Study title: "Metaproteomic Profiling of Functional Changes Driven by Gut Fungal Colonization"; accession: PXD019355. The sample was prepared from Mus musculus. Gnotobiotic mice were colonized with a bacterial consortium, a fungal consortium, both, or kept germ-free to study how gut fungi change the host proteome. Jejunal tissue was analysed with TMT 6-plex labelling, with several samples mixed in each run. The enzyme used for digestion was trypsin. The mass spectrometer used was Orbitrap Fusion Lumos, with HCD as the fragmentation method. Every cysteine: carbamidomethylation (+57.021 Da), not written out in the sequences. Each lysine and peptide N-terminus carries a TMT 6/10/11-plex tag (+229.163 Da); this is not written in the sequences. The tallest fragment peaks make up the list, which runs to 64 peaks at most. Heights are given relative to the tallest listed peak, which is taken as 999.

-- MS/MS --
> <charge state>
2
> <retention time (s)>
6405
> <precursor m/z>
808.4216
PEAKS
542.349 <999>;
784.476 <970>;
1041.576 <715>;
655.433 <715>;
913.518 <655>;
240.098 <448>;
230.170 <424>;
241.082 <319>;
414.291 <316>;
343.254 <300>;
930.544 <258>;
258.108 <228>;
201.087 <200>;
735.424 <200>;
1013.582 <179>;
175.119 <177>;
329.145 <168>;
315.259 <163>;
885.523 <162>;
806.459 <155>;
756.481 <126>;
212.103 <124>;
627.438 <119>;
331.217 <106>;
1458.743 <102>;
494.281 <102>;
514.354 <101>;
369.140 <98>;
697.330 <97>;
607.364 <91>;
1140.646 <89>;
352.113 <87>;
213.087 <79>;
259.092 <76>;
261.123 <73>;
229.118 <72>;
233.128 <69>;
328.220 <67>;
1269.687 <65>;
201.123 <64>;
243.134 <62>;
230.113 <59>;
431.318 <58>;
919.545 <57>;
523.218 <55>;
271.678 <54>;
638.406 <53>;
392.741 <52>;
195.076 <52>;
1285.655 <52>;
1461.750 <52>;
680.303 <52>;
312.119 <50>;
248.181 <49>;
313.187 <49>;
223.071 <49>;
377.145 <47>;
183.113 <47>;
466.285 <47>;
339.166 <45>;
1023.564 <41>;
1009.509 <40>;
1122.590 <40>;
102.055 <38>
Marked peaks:
| m/z | ion |
|---|---|
| 343.254 | b1 |
| 414.291 | b2 |
| 542.349 | b3 |
| 655.433 | b4 |
| 784.476 | b5 |
| 913.518 | b6 |
| 1041.576 | b7 |
| 1140.646 | b8 |
| 1269.687 | b9 |
| 201.087 | y2-H2O |
| 329.145 | y3-H2O |
| 638.406 | b4-NH3 |
| 1023.564 | b7-H2O |
| 315.259 | a1 |
| 514.354 | a3 |
| 627.438 | a4 |
| 756.481 | a5 |
| 885.523 | a6 |
| 1013.582 | a7 |
| 201.123 | int. VE-CO |
| 229.118 | int. VE |
| 230.113 | int. EQ-CO |
| 240.098 | int. EQ-H2O |
| 241.082 | int. EE-H2O |
| 243.134 | int. LE |
| 258.108 | int. EQ |
| 259.092 | int. EE |
| 313.187 | int. AQL |
| 102.055 | immonium E |
| 230.170 | intact tag |
Suggested sequence: IAQLEEQVEQEA
How sure: 0.99
Chemical formula: C66[13C]4H115N16[15N]O26; Calculated monoisotopic mass: 1614.8304 Da; Explained intensity: 74%; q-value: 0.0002; Protein match: Myosin-11 (Myh11, O08638); Protein's organism: Mus musculus; Termini: one end was not made by the enzyme